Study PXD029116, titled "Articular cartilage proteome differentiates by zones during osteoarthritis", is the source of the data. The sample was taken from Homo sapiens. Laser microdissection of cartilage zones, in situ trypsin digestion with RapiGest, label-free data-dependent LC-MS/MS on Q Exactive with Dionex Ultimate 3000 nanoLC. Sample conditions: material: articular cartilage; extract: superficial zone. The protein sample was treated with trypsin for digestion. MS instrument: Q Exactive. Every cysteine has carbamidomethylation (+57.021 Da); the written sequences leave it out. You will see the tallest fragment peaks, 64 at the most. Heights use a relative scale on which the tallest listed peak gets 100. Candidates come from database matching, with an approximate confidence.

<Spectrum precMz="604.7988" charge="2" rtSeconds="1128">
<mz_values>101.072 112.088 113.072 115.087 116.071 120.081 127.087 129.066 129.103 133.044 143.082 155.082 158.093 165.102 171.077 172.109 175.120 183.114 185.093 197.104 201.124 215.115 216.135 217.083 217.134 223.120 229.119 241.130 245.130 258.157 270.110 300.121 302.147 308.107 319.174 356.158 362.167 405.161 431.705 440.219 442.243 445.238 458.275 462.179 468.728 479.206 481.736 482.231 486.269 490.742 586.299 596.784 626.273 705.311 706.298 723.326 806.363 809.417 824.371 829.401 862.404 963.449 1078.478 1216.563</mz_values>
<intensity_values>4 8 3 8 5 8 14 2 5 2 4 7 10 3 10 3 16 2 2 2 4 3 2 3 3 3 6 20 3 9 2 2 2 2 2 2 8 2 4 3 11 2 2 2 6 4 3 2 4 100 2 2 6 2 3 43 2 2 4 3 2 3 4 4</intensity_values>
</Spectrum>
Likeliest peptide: LDTRPFCSGR (0.99)
Molecular formula: C50H81N17O16S | Theoretical neutral mass: 1207.5768 Da | Precursor error: +5.2 ppm | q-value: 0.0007 | Protein: Tenascin (TNC, P24821) | Residues: 155-164 | Precursor neutral mass: 1207.583 Da | Order not fixed by the main ion series: L1-D2, S8-G9
Peaks accounted for: 112.088: R-NH3 immonium | 120.081: F immonium | 133.044: C(cam) immonium | 158.093: y1-NH3 | 175.120: y1 | 201.124: a2 | 215.115: y2-NH3 | 217.083: DT internal | 217.134: PF-CO internal | 229.119: b2 | 245.130: PF internal | 258.157: TR internal | 302.147: y3-NH3 | 308.107: FC internal | 319.174: y3 | 362.167: y6++ | 405.161: PFC internal | 431.705: y7-NH3++ | 440.219: y7++ | 458.275: a4 | 462.179: y4-NH3 | 479.206: y4 | 481.736: y8-H2O++ | 482.231: y8-NH3++ | 486.269: b4 | 490.742: y8++ | 626.273: y5 | 705.311: y6-H2O | 706.298: y6-NH3 | 723.326: y6 | 862.404: y7-NH3 | 963.449: y8-NH3 | 1078.478: y9-NH3